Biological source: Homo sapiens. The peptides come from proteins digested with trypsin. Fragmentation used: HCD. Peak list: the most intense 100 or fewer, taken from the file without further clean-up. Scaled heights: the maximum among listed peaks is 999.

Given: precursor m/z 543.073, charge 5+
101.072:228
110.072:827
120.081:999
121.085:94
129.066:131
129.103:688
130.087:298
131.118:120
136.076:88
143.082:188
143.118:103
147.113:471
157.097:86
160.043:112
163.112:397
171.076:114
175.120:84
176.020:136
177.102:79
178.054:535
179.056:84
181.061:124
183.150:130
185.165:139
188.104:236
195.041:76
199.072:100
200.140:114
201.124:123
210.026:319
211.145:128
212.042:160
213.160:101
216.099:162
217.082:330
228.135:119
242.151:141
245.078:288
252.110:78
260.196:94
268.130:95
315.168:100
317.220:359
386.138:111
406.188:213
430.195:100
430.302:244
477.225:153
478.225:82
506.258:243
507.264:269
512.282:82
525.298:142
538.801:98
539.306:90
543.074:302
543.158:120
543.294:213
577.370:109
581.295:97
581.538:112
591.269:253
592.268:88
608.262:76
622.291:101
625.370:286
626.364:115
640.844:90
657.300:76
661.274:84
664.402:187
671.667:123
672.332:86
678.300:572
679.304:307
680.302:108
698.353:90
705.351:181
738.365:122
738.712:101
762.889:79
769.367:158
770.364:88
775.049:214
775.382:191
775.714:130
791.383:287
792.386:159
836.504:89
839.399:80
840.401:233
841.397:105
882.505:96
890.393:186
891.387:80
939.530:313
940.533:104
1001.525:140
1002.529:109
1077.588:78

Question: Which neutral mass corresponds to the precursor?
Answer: The neutral mass is 2710.329 Da, from (m/z − 1.00728) × 5.

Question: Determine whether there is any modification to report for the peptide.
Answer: Modifications to report: none.

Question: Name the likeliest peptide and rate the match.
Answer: NTGVQVTHNHVEDGFHGAFSFLGLK (prob. 99%)

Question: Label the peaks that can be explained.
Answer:
imm F 120.081
imm H 110.072
y1-H2O 129.103
y1 147.113
y3 317.220
y9 939.530
p⁵⁺ 543.074
y1-NH3 130.087
y4 430.302
a2 188.104
imm Q 101.072
y6 664.402
b2 216.099
y5 577.370
y9 isotope 940.533
b2-NH3 199.072
y10²⁺ 538.801
b6-H2O 581.295
y8 882.505
y2 260.196
imm F isotope 121.085
y10²⁺ isotope 539.306
y13²⁺ 698.353
y12²⁺ 640.844
y14²⁺ 762.889

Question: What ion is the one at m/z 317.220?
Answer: m/z 317.220 is due to y3, that is, the last 3 residues (GLK), charge 1+.

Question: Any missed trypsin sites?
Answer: There are none.